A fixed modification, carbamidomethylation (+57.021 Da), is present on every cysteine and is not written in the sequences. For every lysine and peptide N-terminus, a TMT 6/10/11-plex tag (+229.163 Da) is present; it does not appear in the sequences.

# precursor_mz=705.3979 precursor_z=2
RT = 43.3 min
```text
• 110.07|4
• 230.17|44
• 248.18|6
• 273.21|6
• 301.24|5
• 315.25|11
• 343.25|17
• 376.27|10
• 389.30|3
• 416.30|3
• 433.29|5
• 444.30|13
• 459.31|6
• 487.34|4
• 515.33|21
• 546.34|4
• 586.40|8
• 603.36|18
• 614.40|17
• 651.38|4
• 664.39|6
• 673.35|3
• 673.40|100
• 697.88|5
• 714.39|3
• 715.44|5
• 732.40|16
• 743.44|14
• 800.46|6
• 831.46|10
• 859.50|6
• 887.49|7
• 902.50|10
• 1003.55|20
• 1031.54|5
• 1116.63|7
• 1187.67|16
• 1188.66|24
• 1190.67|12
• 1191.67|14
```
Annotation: y1 at 376.27; b1 at 343.25; b2 at 444.30; b3 at 515.33; b4 at 614.40; b5 at 743.44; b6 at 800.46; b7 at 887.49; y2-CH4SO at 459.31; y3-CH4SO at 546.34; y4-CH4SO at 603.36; y5-CH4SO at 732.40; y6-CH4SO at 831.46; y7-CH4SO at 902.50; y8-CH4SO at 1003.55; a1 at 315.25; a2 at 416.30; a3 at 487.34; a4 at 586.40; a5 at 715.44; a7 at 859.50; parent-CH4SO++ at 673.40; cleaved tag at 230.17
Putative peptide: LTAVEGSM[+15.9949]K
Reliability: 99%
Mods: oxidation on M8
Elemental formula: C55[13C]8H110N12[15N]2O19S
Precursor error: -13.4 ppm
Explained intensity: 74%
Cleavages seen: 8 of 8
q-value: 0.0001
From protein: Enhancer of mRNA-decapping protein 4 (Edc4, Q3UJB9)
Residues: 1079-1087
Species: Mus musculus
Residues the ladder does not order: none

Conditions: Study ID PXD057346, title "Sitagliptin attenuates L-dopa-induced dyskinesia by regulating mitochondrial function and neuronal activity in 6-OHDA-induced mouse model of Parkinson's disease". Biological source: Mus musculus. Experimental condition: run type: fraction series; material: striatum; mixed conditions: vehicle + L-dopa and sitagliptin + L-dopa; fraction: fraction 01. The digesting enzyme was trypsin. Tandem mass spectra were obtained on Orbitrap Exploris 240 by means of HCD fragmentation.